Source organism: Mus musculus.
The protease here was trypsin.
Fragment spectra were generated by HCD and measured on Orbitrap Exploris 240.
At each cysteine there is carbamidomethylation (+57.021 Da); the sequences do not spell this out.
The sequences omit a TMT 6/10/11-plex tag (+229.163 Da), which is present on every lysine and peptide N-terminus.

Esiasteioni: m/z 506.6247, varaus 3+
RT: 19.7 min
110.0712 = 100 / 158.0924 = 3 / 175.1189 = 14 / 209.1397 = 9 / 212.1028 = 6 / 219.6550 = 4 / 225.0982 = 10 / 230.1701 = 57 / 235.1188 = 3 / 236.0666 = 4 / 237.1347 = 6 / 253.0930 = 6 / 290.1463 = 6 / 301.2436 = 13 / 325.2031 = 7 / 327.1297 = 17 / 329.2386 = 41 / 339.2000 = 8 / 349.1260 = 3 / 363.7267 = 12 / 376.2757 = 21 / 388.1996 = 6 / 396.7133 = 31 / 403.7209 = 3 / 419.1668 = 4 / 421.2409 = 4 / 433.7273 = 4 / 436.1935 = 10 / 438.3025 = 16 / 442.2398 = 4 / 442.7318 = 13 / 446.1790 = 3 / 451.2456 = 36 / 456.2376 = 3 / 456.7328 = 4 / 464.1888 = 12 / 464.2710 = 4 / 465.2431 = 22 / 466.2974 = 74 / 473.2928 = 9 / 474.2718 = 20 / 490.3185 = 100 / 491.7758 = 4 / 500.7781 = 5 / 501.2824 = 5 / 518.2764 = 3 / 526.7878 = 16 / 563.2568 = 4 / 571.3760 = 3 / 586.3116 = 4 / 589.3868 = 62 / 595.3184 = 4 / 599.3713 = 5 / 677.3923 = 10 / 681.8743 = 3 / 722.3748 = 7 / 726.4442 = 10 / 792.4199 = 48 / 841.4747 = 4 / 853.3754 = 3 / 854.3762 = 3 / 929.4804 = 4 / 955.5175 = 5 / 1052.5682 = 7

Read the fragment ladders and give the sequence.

Precursor m/z 506.6247, charge 3+, neutral mass 1516.852 Da.

For the y series, read from the C-terminus and start from water plus a proton (19.018):
y1 376.2757: +357.2579 = K(+229.16)
y2 490.3185: +114.0428 = N
y3 589.3868: +99.0683 = V
y4 726.4442: +137.0574 = H
y5 841.4747: +115.0305 = D
y6 955.5175: +114.0428 = N
y7 1052.5682: +97.0507 = P
From: last y ion; to: whole peptide (MH+); difference: 465.29 = maybe H + V, after taking off the terminal +229.16; order not shown

b ions read from the N-terminal end; the starting point is a proton (1.007):
b1 329.2386: +328.2313 = V with the terminal +229.16
b2 466.2974: +137.0588 = H
b4 677.3923: +211.0949 = maybe N + P; order not shown
b5 792.4199: +115.0276 = D
b6 929.4804: +137.0605 = H
The whole peptide (MH+ - H2O) lies 570.37 above the last b ion, matching a stretch that the mass alone does not identify

The matching peptide is VHPNDHVNK; 1516.852 Da is its calculated mass.

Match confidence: 0.99
Fragment annotation: 110.0712 [imm(H)] | 209.1397 [int. HV-CO] | 212.1028 [int. PN] | 225.0982 [int. DH-CO] | 230.1701 [intact tag] | 235.1188 [int. HP] | 237.1347 [int. HV] | 253.0930 [int. DH] | 301.2436 [a1] | 327.1297 [int. PND] | 329.2386 [b1] | 339.2000 [b4 2+] | 363.7267 [y4 2+] | 376.2757 [y1] | 388.1996 [b5-NH3 2+] | 396.7133 [b5 2+] | 421.2409 [y5 2+] | 438.3025 [a2] | 456.2376 [b6-H2O 2+] | 456.7328 [b6-NH3 2+] | 464.1888 [int. HPND] | 465.2431 [b6 2+] | 466.2974 [b2] | 473.2928 [y2-NH3] | 490.3185 [y2] | 518.2764 [y7-NH3 2+] | 526.7878 [y7 2+] | 563.2568 [int. PNDHV] | 571.3760 [y3-H2O] | 586.3116 [y8-H2O 2+] | 589.3868 [y3] | 595.3184 [y8 2+] | 677.3923 [b4] | 726.4442 [y4] | 792.4199 [b5] | 841.4747 [y5] | 929.4804 [b6] | 955.5175 [y6] | 1052.5682 [y7]